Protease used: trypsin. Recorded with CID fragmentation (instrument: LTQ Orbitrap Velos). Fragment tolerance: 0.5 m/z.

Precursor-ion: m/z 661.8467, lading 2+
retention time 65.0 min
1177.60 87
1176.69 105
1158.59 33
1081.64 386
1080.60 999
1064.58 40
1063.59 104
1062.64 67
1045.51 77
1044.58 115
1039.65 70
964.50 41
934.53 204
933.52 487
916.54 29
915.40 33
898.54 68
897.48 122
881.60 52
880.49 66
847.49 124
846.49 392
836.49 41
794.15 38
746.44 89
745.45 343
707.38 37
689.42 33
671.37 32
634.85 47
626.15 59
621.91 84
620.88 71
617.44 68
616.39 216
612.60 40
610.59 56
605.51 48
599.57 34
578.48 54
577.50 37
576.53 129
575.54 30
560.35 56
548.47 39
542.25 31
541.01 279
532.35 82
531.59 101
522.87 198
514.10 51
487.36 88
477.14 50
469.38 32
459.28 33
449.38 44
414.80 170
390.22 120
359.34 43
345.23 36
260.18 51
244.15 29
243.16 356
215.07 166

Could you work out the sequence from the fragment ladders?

Given a precursor m/z of 661.8467 and a charge of 2+, the neutral mass equals 1321.679 Da.

The y ions, taken from the C-terminus, build up from water plus a proton (19.018):
y2 260.18: +241.16 = possibly K/Q + L/I (order not shown)
y3 359.34: +99.16 = V
y4 487.36: +128.02 = K/Q
y5 616.39: +129.03 = E
y6 745.45: +129.06 = E
y7 846.49: +101.04 = T
y8 933.52: +87.03 = S
y9 1080.60: +147.08 = F
Taking the last y ion from MH+ leaves 242.09 = possibly E + L/I, or K/Q + N (order not shown)

Start at 1.007 (a proton) and follow the b series from the N-terminus:
b2 243.16: +242.15 = possibly E + L/I, or K/Q + N (order not shown)
b3 390.22: +147.06 = F
b4 477.14: +86.92 = S
b6 707.38: +230.24 = possibly D + D, or E + T, or M + V (order not shown)
b7 836.49: +129.11 = E
b8 964.50: +128.01 = K/Q
b10 1176.69: +212.19 = possibly D + P, or L/I + V (order not shown)
The gap from the last b ion to the whole peptide (MH+, less water) is 127.99, which corresponds to K/Q

The complement of y 260.18 lies 113.18 from b 1176.69: L/I

Putting the steps together: <gap 242.15>FSTEE(K/Q)VL(K/Q). This is not a full sequence. L = Leu or Ile.

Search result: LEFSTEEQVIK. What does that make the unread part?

242.15 = LE (calculated 242.127)
Its calculated mass is 1321.677 Da, and the precursor gives 1321.679.

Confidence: secure, 99%
Peaks accounted for: 215.07 a2 | 243.16 b2 | 260.18 y2 | 359.34 y3 | 390.22 b3 | 414.80 y7-H2O++ | 449.38 a4 | 459.28 b4-H2O | 469.38 y4-H2O | 477.14 b4 | 487.36 y4 | 541.01 y9++ | 560.35 b5-H2O | 605.51 y10++ | 616.39 y5 | 617.44 y5 isotope | 689.42 b6-H2O | 707.38 b6 | 745.45 y6 | 746.44 y6 isotope | 836.49 b7 | 846.49 y7 | 847.49 y7 isotope | 933.52 y8 | 934.53 y8 isotope | 964.50 b8 | 1062.64 y9-H2O | 1063.59 b9 or y9-NH3 | 1080.60 y9 | 1081.64 y9 isotope | 1158.59 b10-H2O | 1176.69 b10 | 1177.60 b10 isotope